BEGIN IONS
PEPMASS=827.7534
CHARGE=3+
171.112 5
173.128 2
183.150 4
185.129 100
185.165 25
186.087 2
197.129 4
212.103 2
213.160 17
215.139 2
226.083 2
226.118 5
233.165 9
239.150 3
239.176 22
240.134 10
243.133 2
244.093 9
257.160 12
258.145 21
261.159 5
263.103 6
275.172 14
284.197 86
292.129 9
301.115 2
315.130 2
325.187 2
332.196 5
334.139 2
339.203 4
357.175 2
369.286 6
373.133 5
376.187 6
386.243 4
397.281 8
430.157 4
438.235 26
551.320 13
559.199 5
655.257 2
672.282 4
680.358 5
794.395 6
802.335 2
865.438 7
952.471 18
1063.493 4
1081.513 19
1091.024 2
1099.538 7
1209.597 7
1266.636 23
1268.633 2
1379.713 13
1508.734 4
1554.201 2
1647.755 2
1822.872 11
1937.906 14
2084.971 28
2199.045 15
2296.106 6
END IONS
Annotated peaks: y2 at 275.172; y3 at 438.235; y4 at 551.320; y5 at 680.358; y6 at 794.395; y7 at 865.438; y8 at 952.471; y9 at 1081.513; y10 at 1209.597; y11 at 1266.636; y12 at 1379.713; y13 at 1508.734; y16 at 1822.872; y17 at 1937.906; y18 at 2084.971; y19^2+ at 1099.538; b2 at 185.129; b3 at 284.197; b4 at 397.281; y2-H2O at 257.160; y2-NH3 at 258.145; y9-H2O at 1063.493; y19-NH3^2+ at 1091.024; a4 at 369.286; int LG at 171.112; int LV-CO at 185.165; int AN at 186.087; int LV at 213.160; int EL-CO at 215.139; int NE-H2O at 226.083; int LF-CO at 233.165; int EL at 243.133; int NE at 244.093; int LF at 261.159; int FD at 263.103; int YQ at 292.129; int DAN at 301.115; int ANE at 315.130; int FDA at 334.139; int NEL at 357.175; int NEE at 373.133; int LFD at 376.187; int DANE at 430.157
ID: ALVLFDANEELGKESANELYQK (very strong)
Precursor error: -2.1 ppm | Explained intensity: 84% | Cleavages seen: 17 of 21 | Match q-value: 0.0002 | Protein match: D-arabinitol 2-dehydrogenase (BJF96_g2772, A0A2J8CWY0) | Protein's organism: Verticillium dahliae | Residues whose order the peaks leave open: A1-L2, A7-E9, Q21-K22

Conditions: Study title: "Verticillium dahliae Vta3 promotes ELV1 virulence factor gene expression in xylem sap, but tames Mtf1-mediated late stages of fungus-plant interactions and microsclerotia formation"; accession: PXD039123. The sample is from Verticillium dahliae JR2. Proteins were subjected to digestion with trypsin. The peptides were measured on Q Exactive HF. The peak lists were processed by MaxQuant, which moves fragments of known charge to their 1+ m/z.